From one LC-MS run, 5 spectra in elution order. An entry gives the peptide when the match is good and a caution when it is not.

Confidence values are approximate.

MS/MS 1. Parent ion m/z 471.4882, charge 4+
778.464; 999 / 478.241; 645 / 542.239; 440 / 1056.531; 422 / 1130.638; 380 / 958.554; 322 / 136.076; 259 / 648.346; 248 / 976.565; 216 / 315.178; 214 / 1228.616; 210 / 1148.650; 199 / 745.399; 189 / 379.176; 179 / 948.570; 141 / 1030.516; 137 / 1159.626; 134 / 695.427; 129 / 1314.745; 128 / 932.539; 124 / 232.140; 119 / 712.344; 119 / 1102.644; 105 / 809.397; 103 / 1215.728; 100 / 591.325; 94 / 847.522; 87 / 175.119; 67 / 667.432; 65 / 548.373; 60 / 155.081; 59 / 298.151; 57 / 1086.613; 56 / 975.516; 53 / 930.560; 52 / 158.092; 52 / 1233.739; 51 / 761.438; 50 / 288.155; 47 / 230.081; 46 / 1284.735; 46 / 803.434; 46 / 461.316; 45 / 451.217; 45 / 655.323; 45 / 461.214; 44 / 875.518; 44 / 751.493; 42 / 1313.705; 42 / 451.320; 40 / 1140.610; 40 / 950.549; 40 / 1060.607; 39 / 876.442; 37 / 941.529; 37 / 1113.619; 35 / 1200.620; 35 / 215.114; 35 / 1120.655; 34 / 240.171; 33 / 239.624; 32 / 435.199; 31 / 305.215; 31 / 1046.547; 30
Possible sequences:
  [TMTpro]-RPHT[Phospho]PTPGIYM[Oxidation]GR, probable, 95%
Modifications: a TMTpro tag on the N-terminus, phosphorylation on T4 and oxidation on M11
Calculated mass: 1881.9245 Da
Mass error: -0.5 ppm
Cleavages seen: 10 of 12
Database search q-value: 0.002
Ions assigned: 175.119 [y1], 232.140 [y2], 379.176 [y3], 542.239 [y4], 655.323 [y5], 712.344 [y6], 809.397 [y7], 461.316 [b1], 695.427 [b3], 876.442 [b4], 1228.616 [b8], 158.092 [y1-NH3], 215.114 [y2-NH3], 315.178 [y3-CH4SO], 591.325 [y5-CH4SO], 648.346 [y6-CH4SO], 745.399 [y7-CH4SO], 778.464 [b4-H3PO4], 875.518 [b5-H3PO4], 478.241 [b5-H2O++], 976.565 [b6-H3PO4], 1056.531 [b6-H2O], 1130.638 [b8-H3PO4], 667.432 [a3], 1200.620 [a8], 155.081 [internal-PG], 136.076 [Imm-Y], 305.215 [cleaved tag]

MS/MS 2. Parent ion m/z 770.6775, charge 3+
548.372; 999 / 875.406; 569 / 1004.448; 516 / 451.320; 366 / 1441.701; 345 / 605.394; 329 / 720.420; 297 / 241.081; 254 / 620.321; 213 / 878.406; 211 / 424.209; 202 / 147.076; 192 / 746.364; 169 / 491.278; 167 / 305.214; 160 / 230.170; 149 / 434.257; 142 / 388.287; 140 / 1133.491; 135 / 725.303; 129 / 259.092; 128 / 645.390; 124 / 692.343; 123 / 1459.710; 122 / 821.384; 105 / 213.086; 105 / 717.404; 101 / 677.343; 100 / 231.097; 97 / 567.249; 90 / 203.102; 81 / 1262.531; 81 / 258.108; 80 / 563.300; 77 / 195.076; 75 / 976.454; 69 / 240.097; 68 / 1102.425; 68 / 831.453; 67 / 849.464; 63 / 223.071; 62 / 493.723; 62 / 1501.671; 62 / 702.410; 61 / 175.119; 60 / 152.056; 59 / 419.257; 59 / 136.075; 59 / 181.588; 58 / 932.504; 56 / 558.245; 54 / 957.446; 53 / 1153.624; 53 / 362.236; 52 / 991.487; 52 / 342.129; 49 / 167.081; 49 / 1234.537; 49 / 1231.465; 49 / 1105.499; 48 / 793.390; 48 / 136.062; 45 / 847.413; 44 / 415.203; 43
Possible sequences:
  [TMTpro]-GEEGS[Phospho]EEEETENGPK[TMTpro] at M+1, probable, 90%
Modifications: a TMTpro tag on the N-terminus, phosphorylation on S5 and a TMTpro tag on K15
Calculated mass: 2308.0241 Da
Cleavages seen: 9 of 14
Ions assigned: 451.320 [y1], 548.372 [y2], 605.394 [y3], 362.236 [b1], 491.278 [b2], 620.321 [b3], 677.343 [b4], 1102.425 [b7], 1231.465 [b8], 702.410 [y4-NH3], 831.453 [y5-NH3], 932.504 [y6-NH3], 746.364 [b5-H3PO4], 875.406 [b6-H3PO4], 1004.448 [b7-H3PO4], 1133.491 [b8-H3PO4], 1262.531 [b9-H3PO4], 203.102 [internal-ET-CO], 213.086 [internal-ET-H2O], 231.097 [internal-ET], 241.081 [internal-EE-H2O], 259.092 [internal-EE], 305.214 [cleaved tag]

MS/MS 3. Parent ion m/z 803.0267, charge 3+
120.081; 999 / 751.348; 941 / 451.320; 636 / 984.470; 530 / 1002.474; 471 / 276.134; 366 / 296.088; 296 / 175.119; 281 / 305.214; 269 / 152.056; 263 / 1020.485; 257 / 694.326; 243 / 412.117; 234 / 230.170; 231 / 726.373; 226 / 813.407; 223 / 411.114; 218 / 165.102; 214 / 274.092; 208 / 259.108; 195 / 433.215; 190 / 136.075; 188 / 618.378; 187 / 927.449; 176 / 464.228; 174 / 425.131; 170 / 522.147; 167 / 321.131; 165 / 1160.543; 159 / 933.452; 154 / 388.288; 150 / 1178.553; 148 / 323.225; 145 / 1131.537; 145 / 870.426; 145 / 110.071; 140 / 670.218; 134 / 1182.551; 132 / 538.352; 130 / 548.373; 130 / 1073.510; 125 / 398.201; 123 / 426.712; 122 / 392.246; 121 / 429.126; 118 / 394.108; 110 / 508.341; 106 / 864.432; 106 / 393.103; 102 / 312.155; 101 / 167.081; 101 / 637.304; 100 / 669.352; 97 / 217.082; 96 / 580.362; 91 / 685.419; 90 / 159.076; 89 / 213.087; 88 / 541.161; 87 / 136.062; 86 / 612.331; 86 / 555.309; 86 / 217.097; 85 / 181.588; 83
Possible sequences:
  [TMTpro]-SYGGGSGGGFSASS[Phospho]LGGGFGGGSR, probable, 90%
  [TMTpro]-SYGGGSGGGFSAS[Phospho]SLGGGFGGGSR, unlikely, 5%
Same sequence; the site is what is uncertain.
Modifications: a TMTpro tag on the N-terminus and phosphorylation on S14
Calculated mass: 2406.0562 Da
Mass error: +0.9 ppm
Cleavages seen: 16 of 23
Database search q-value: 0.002
Ions assigned for the leading candidate: 175.119 [y1], 433.215 [y5], 637.304 [y7], 694.326 [y8], 751.348 [y9], 864.432 [y10], 392.246 [b1], 555.309 [b2], 612.331 [b3], 669.352 [b4], 726.373 [b5], 813.407 [b6], 870.426 [b7], 927.449 [b8], 984.470 [b9], 1131.537 [b10], 933.452 [y11-H3PO4], 1020.485 [y12-H3PO4], 1178.553 [y14-H3PO4], 159.076 [internal-SA], 120.081 [Imm-F], 136.075 [Imm-Y], 305.214 [cleaved tag]

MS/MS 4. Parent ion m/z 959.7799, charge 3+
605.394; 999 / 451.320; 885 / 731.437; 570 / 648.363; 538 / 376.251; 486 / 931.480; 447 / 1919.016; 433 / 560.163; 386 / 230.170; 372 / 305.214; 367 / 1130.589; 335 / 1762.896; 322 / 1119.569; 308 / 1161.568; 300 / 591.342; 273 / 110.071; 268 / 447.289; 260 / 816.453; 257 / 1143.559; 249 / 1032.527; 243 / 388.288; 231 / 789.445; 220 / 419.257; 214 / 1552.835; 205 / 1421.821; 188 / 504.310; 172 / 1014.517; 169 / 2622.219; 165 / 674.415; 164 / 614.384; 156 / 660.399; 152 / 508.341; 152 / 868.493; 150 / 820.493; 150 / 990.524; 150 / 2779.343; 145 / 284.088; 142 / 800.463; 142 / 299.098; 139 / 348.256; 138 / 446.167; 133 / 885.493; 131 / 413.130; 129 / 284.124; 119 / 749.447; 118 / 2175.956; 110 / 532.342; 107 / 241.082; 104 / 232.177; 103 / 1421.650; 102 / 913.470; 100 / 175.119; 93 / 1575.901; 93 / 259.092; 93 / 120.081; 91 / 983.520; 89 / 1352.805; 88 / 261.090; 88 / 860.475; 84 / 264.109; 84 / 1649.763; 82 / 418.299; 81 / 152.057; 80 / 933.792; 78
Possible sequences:
  [TMTpro]-AAGSGPADTEMEEVFDHGS[Phospho]PGK[TMTpro], confident, 99%
Modifications: a TMTpro tag on the N-terminus, phosphorylation on S19 and a TMTpro tag on K22
Calculated mass: 2876.3185 Da
Mass error: -0.2 ppm
Cleavages seen: 14 of 21
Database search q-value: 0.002
Ions assigned: 451.320 [y1], 508.341 [y2], 605.394 [y3], 376.251 [b1], 447.289 [b2], 504.310 [b3], 591.342 [b4], 648.363 [b5], 816.453 [b7], 931.480 [b8], 1032.527 [b9], 1161.568 [b10], 1421.650 [b12], 1649.763 [b14], 674.415 [y4-H3PO4], 731.437 [y5-H3PO4], 868.493 [y6-H3PO4], 983.520 [y7-H3PO4], 1130.589 [y8-H3PO4], 913.470 [b8-H2O], 1014.517 [b9-H2O], 1143.559 [b10-H2O], 348.256 [a1], 241.082 [internal-EE-H2O], 259.092 [internal-EE], 261.090 [internal-EM], 284.124 [internal-PAD], 110.071 [Imm-H], 120.081 [Imm-F], 305.214 [cleaved tag]

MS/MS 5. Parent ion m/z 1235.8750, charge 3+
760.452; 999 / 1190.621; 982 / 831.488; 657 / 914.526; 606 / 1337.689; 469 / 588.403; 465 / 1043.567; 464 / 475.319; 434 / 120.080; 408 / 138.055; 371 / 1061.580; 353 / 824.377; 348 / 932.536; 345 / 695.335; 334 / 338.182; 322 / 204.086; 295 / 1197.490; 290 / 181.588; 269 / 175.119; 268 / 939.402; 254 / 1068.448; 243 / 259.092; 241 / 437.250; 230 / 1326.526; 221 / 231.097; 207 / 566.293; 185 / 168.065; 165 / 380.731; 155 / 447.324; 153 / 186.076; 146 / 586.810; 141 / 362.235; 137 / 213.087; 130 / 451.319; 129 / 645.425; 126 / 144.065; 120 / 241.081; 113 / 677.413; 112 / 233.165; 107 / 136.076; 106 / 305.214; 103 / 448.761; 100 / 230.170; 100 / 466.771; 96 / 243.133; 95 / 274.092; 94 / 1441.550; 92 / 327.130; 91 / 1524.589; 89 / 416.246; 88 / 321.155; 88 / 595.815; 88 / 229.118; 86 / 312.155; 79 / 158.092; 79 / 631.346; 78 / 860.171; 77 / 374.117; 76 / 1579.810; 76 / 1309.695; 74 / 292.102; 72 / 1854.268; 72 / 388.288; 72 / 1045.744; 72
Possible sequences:
  [TMTpro]-GLLGDATEEFIESLDSTT[Phospho]DEEEDEEEVYR at M+1, possible, 55%
  [TMTpro]-GLLGDATEEFIESLDS[Phospho]TTDEEEDEEEVYR at M+1, unlikely, 20%
  [TMTpro]-GLLGDATEEFIES[Phospho]LDSTTDEEEDEEEVYR at M+1, unlikely, 15%
  [TMTpro]-GLLGDATEEFIESLDST[Phospho]TDEEEDEEEVYR at M+1, unlikely, 10%
Same sequence; the site is what is uncertain.
Ions assigned for the leading candidate: 175.119 [y1], 338.182 [y2], 437.250 [y3], 566.293 [y4], 695.335 [y5], 824.377 [y6], 939.402 [y7], 1068.448 [y8], 1197.490 [y9], 1326.526 [y10], 1441.550 [y11], 362.235 [b1], 475.319 [b2], 588.403 [b3], 645.425 [b4], 760.452 [b5], 831.488 [b6], 932.536 [b7], 1061.580 [b8], 1190.621 [b9], 1337.689 [b10], 1579.810 [b12], 158.092 [y1-NH3], 321.155 [y2-NH3], 1524.589 [y12-H3PO4], 914.526 [b7-H2O], 1043.567 [b8-H2O], 447.324 [a2], 1309.695 [a10], 213.087 [internal-TE-H2O], 229.118 [internal-LD], 231.097 [internal-TE], 241.081 [internal-EE-H2O], 243.133 [internal-IE], 259.092 [internal-EE], 374.117 [internal-DEE], 120.080 [Imm-F], 136.076 [Imm-Y], 305.214 [cleaved tag]

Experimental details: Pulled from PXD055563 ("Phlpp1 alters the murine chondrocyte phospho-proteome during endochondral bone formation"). organism=Mus musculus. Sample conditions: material: chondrocytes; extract: phosphopeptide enriched (Fe-NTA); fraction: 10. Proteins were cut into peptides with trypsin. The instrument in this experiment was Orbitrap Fusion Lumos.